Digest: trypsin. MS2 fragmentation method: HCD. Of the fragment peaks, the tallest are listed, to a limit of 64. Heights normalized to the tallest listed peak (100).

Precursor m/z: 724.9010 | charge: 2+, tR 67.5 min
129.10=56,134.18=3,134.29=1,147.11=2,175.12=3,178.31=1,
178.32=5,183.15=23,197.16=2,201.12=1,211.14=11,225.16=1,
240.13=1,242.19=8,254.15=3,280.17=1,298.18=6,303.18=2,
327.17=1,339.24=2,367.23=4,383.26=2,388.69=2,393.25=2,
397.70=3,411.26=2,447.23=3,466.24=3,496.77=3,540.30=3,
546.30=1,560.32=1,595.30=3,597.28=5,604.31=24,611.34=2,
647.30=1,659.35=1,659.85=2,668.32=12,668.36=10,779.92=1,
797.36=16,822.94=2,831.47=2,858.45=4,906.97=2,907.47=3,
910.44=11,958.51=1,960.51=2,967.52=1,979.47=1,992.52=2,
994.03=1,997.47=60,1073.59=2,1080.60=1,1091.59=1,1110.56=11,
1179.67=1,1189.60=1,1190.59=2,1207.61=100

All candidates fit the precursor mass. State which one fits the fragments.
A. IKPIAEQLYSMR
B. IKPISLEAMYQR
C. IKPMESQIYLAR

(B)
Tally of matched b and y ions: 8 for A, 14 for B and 7 for C.

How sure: near certain
Ion assignments: 1207.61 is y10 | 997.47 is y8 | 604.31 is y10++ | 183.15 is PI-CO internal | 797.36 is y6 | 668.32 is y5 | 1110.56 is y9 | 211.14 is PI internal | 910.44 is y7 | 668.36 is y11++ | 242.19 is b2 | 298.18 is PIS internal | 597.28 is y4 | 595.30 is y10-H2O++ | 466.24 is y3 | 175.12 is y1 | 540.30 is PISLE internal | 411.26 is PISL internal | 611.34 is PISLEA internal | 1190.59 is y10-NH3 | 339.24 is b3 | 303.18 is y2 | 659.85 is y11-NH3++ | 201.12 is IS internal | 979.47 is y8-H2O | 225.16 is b2-NH3 | 659.35 is y11-H2O++ | 280.17 is PIS-H2O internal | 1189.60 is y10-H2O